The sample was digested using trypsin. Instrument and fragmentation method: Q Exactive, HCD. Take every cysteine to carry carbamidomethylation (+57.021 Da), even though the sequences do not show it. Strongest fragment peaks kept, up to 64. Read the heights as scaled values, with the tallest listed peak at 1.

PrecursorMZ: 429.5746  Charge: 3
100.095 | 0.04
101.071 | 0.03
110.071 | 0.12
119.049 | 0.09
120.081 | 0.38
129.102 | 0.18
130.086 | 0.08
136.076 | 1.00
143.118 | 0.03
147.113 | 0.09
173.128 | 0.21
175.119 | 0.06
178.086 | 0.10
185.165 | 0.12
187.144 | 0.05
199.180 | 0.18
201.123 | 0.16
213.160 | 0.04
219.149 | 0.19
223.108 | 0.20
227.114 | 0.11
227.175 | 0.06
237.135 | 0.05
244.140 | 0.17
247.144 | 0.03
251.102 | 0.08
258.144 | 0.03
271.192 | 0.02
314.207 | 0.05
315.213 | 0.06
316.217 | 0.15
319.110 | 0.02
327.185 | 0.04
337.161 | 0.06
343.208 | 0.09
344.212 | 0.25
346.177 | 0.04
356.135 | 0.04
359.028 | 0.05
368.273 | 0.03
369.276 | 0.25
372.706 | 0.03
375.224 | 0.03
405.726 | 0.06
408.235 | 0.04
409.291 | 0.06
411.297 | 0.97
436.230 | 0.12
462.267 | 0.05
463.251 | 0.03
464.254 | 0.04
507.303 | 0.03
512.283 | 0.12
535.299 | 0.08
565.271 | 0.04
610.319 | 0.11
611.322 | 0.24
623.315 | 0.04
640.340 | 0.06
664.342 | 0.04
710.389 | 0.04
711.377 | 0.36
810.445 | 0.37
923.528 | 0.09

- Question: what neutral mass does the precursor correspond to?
  1285.702 Da. Working: subtract the proton mass 1.00728 from the m/z, then multiply by 3.

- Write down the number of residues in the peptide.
  Residues: 11.

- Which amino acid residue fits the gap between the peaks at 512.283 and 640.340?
  Difference 128.057, in line with glutamine (Q) (residue mass 128.059).

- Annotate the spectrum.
  y1 +K	147.113
y3 +VE	375.224
y4 +H	512.283
y5 +Q	640.340
y6 +A	711.377
y7 +V	810.445
y7 2+	405.726
y8 +I	923.528
y8 2+	462.267
b2 +YS	251.102
y1-H2O	129.102
y1-NH3	130.086
y2-H2O	258.144
y5-NH3	623.315
b3-H2O	346.177
a2	223.108
SLI internal	314.207
AQH internal	337.161
VAQH internal	436.230
imm. Q	101.071
imm. H	110.071
imm. Y	136.076

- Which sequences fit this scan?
  YSLIVAQHVEK
Conf.: 0.99